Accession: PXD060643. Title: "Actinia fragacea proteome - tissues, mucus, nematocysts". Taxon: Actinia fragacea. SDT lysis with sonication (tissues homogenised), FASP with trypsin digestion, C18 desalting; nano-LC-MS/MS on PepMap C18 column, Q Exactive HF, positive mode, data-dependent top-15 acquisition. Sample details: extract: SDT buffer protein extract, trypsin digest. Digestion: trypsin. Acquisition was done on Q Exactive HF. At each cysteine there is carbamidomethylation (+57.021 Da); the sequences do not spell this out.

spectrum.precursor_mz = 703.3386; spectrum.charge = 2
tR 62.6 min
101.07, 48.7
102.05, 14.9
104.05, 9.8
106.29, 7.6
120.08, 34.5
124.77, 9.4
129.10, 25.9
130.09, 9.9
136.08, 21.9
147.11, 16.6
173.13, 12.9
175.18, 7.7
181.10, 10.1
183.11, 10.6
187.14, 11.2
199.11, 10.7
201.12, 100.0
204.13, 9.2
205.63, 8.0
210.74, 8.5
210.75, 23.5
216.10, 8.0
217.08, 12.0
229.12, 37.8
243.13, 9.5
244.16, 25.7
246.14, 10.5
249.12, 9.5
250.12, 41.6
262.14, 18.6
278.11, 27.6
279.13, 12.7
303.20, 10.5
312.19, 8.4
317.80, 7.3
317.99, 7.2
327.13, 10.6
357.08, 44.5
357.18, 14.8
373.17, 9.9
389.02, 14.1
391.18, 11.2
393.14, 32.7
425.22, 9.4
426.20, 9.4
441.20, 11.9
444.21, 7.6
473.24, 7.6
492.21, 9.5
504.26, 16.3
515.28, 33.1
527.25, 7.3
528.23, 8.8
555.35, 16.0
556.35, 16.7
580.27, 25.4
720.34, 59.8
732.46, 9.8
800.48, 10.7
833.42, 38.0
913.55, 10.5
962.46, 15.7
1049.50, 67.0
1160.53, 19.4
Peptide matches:
- DLQSEISELEDK	firm
Calculated monoisotopic mass: 1404.6620 Da; Mass error: +0.4 ppm; Bonds covered: 9 of 11
Annotation: y(1) 147.11, y(2) 262.14, y(3) 391.18, y(4) 504.26, y(6) 720.34, y(7) 833.42, y(8) 962.46, y(9) 1049.50, b(2) 229.12, b(3) 357.18, b(4) 444.21, y(1)-H2O 129.10, y(1)-NH3 130.09, y(3)-H2O 373.17, y(10)-NH3 1160.53, y(10)-H2O^2+ 580.27, b(4)-H2O 426.20, a(2) 201.12, imm. Q 101.07, imm. E 102.05